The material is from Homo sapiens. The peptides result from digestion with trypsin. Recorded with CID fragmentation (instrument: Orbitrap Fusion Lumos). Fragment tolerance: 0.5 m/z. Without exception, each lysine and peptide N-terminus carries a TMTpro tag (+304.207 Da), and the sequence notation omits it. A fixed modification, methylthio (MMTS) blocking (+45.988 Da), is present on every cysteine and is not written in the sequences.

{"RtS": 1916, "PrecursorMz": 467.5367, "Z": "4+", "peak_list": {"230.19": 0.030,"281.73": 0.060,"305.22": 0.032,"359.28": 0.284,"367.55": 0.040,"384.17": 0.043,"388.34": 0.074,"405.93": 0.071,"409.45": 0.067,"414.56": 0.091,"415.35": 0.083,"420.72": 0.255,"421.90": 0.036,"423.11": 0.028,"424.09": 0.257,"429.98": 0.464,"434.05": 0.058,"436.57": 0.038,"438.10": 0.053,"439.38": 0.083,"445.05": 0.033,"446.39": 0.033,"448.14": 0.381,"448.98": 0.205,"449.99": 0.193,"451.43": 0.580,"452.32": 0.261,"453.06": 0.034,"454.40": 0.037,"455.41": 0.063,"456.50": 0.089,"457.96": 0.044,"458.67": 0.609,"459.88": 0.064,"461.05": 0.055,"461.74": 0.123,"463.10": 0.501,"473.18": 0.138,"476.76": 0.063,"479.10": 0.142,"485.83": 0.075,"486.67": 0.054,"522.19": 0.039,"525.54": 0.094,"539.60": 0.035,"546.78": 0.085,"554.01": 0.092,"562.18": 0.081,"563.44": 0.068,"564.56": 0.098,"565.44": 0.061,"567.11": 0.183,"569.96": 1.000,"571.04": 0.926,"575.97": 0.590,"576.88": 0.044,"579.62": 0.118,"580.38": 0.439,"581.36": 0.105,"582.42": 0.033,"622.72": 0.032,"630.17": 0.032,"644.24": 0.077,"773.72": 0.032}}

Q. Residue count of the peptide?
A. Peptide length = 9 residues.

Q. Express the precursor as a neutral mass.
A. 1866.118 Da, the result of (m/z minus 1.00728) times 4.

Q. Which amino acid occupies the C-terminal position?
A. K (lysine).

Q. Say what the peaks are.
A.
ion	m/z
b6++	575.97
y1+	451.43
y2+	580.38
y3++	359.28
b6-H2O++	567.11
b8+++	473.18
y2+ isotope	581.36
b5++	525.54

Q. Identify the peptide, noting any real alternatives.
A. ASKPGTHEK - firm, 99%